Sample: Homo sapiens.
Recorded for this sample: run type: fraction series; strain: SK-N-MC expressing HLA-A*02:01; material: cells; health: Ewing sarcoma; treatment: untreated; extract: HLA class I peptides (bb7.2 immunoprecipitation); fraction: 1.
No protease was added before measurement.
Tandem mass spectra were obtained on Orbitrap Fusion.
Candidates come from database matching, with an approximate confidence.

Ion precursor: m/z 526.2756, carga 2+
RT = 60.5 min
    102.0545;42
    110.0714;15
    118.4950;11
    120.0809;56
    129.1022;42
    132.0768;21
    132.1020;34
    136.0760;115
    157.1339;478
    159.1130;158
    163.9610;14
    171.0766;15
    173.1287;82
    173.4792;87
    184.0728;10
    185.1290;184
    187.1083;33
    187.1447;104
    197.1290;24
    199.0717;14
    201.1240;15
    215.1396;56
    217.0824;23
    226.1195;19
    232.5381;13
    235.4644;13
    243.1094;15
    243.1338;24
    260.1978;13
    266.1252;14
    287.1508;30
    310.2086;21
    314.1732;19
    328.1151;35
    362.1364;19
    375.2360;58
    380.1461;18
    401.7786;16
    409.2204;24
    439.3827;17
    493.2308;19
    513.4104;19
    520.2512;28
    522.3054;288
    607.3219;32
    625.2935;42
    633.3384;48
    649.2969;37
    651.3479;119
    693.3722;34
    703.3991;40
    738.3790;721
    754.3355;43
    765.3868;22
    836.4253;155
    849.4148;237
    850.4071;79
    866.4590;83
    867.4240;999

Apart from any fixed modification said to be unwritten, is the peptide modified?
The answer is no.

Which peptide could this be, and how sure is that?
ALESEFRSL, probability 99%

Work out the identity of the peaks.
{"102.0545": "immonium E", "120.0809": "immonium F", "132.1020": "y1", "157.1339": "a2", "185.1290": "b2", "199.0717": "int(ES-H2O)", "201.1240": "y2-H2O", "215.1396": "int(LE-CO)", "217.0824": "int(ES)", "243.1338": "int(LE)", "314.1732": "b3", "375.2360": "y3", "520.2512": "int(SEFR)", "522.3054": "y4", "633.3384": "y5-H2O", "651.3479": "y5", "738.3790": "y6", "849.4148": "y7-H2O", "867.4240": "y7"}

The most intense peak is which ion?
The peak at m/z 867.4240 comes from y7, that is, the last 7 residues (ESEFRSL), charge 1+.

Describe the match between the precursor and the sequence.
The theoretical m/z is 526.2746, which gives an error of +2.0 ppm.

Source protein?
Exocyst complex component 7 (EXOC7, Q9UPT5), residues 149 to 157.